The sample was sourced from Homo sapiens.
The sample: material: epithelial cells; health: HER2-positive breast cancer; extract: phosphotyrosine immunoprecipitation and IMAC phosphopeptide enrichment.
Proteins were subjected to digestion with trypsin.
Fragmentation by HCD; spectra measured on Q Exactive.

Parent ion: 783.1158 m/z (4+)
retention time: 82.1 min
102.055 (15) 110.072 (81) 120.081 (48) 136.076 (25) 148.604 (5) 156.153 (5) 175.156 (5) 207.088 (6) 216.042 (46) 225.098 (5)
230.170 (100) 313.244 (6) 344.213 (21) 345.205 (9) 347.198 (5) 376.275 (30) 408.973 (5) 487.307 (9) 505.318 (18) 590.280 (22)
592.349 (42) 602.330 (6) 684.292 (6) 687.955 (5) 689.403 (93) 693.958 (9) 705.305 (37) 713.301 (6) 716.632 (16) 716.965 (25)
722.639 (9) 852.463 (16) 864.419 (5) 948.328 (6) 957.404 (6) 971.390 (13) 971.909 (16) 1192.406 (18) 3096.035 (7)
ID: [+229.1629]-NMDDY[+79.9663]EDFDEK[+229.1629]HSIYPSEK[+229.1629]
Estimated confidence: 98%
Next best: none close
Modified residues: a TMT 6/10/11-plex tag on the N-terminus, phosphorylation on Y5, a TMT 6/10/11-plex tag on K11 and a TMT 6/10/11-plex tag on K19
Mass error: +1.5 ppm
Explained intensity: 81%
Bonds covered: 10 of 18
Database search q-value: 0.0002
Order not fixed by the main ion series: M2-D3, E6-D7, F8-I14
Identified fragments:
102.055 (15)[imm. E] 110.072 (81)[imm. H] 120.081 (48)[imm. F] 136.076 (25)[imm. Y] 148.604 (5)[?] 156.153 (5)[?] 175.156 (5)[?] 207.088 (6)[int(HS-H2O)] 216.042 (46)[imm. Y(ph)] 225.098 (5)[int(HS)]
230.170 (100)[whole tag] 313.244 (6)[?] 344.213 (21)[b1] 345.205 (9)[y4(2+)] 347.198 (5)[?] 376.275 (30)[y1] 408.973 (5)[?] 487.307 (9)[y2-H2O] 505.318 (18)[y2] 590.280 (22)[b3]
592.349 (42)[y3] 602.330 (6)[int(DEK[+229.1629])] 684.292 (6)[?] 687.955 (5)[?] 689.403 (93)[y4] 693.958 (9)[?] 705.305 (37)[b4] 713.301 (6)[?] 716.632 (16)[?] 716.965 (25)[?]
722.639 (9)[?] 852.463 (16)[y5] 864.419 (5)[?] 948.328 (6)[b5] 957.404 (6)[?] 971.390 (13)[?] 971.909 (16)[?] 1192.406 (18)[b7] 3096.035 (7)[?]